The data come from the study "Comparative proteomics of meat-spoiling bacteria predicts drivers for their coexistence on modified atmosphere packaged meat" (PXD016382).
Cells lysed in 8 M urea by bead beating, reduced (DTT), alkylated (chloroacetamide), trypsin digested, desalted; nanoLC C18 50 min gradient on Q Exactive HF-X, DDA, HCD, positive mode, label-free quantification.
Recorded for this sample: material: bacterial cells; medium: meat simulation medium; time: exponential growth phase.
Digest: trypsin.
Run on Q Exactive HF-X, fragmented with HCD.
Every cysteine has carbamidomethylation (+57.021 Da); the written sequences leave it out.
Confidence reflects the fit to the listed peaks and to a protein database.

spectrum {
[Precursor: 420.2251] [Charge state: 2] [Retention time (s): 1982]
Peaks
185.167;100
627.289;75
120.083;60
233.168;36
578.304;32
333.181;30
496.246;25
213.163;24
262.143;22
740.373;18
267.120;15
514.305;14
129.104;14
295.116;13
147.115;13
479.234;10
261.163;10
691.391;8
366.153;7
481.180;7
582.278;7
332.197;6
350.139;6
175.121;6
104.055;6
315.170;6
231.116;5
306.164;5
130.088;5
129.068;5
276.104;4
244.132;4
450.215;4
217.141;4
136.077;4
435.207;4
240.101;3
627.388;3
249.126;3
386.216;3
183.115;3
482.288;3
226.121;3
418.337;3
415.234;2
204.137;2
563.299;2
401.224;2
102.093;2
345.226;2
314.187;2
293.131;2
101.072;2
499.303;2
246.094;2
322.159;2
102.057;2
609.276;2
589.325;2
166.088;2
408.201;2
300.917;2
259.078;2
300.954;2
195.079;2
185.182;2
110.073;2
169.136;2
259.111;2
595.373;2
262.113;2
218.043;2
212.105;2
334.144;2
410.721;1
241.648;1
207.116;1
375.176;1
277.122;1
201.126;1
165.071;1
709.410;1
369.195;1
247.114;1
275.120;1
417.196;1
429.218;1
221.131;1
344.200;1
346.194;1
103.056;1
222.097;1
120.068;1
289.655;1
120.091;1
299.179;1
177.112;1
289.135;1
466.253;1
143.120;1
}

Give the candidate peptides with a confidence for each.
1) VIMYADK (99%)

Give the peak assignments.
y(1) = 147.115; y(2) = 262.143; y(3) = 333.181; y(4) = 496.246; y(5) = 627.289; y(6) = 740.373; b(2) = 213.163; b(5) = 578.304; y(1)-H2O = 129.104; y(1)-NH3 = 130.088; y(2)-H2O = 244.132; y(3)-H2O = 315.170; y(5)-H2O = 609.276; a(2) = 185.167; int MY-CO = 267.120; int MY = 295.116; int YAD = 350.139; int MYA = 366.153; int IMY = 408.201; int IMYA = 479.234; int MYAD = 481.180; Imm-M = 104.055; Imm-Y = 136.077

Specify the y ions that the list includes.
y1, y2, y3, y4, y5 and y6.

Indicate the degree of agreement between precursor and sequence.
The error is +11.6 ppm, given a calculated m/z of 420.2202.

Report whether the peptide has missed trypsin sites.
No missed cleavages.

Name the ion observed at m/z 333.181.
At m/z 333.181 the ion is y(3), which denotes the last 3 residues (ADK), charge 1+.